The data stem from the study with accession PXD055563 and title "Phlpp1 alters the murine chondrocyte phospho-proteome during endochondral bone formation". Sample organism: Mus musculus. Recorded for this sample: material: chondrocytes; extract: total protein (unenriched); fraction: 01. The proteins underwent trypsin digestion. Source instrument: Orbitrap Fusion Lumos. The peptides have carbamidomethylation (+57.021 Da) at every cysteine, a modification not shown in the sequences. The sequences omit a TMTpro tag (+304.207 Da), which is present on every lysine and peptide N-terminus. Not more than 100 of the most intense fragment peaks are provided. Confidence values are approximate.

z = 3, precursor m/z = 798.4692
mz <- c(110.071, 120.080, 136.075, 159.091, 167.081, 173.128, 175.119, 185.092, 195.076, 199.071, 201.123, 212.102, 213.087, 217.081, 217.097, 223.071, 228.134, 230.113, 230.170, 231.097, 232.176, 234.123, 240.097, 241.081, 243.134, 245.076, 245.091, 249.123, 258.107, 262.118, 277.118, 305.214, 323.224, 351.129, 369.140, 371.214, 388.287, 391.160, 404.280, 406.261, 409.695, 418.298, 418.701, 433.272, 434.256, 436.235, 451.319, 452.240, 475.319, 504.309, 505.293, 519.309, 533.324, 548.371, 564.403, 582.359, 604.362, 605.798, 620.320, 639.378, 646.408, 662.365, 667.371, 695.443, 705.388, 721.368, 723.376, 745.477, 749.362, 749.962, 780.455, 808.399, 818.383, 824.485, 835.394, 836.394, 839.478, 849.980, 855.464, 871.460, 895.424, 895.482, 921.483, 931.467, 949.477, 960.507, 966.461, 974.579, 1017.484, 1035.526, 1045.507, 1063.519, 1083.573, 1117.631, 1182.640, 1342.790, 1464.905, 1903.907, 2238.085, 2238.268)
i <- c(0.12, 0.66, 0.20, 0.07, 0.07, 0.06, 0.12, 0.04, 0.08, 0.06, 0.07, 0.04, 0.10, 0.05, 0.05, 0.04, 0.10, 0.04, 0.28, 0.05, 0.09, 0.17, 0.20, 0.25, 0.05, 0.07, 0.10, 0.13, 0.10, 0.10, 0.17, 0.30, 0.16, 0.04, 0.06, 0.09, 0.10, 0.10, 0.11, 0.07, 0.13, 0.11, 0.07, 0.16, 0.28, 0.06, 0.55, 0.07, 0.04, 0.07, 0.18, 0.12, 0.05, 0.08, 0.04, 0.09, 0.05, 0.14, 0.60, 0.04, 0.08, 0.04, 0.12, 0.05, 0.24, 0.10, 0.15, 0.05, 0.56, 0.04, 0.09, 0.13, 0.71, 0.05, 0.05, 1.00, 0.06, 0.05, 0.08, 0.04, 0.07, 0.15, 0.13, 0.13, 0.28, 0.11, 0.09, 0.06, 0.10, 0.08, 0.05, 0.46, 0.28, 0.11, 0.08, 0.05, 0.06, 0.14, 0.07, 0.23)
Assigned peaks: 136.075: imm. Y | 305.214: cleaved tag | 433.272: b(1)+ | 451.319: y(1)+ | 504.309: b(2)+ | 582.359: y(2)+ | 639.378: a(3)+ | 667.371: b(3)+ | 695.443: y(3)+ | 749.962: y(7)++ | 780.455: b(4)+ | 824.485: y(4)+ | 849.980: b(9)++ | 895.482: b(5)+
Likeliest peptide: QAYIDKLEELMK
Confidence: 0.90
Alternatives: none
Mods: only the fixed ones
Calculated mass: 2392.3858 Da
Precursor mass error: +0.0 ppm
Explained intensity: 14%
Cleavages seen: 9 of 11
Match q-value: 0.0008
Source protein: Heat shock protein 105 kDa (Hsph1, Q61699)
Stretches of unproven order: K6-E8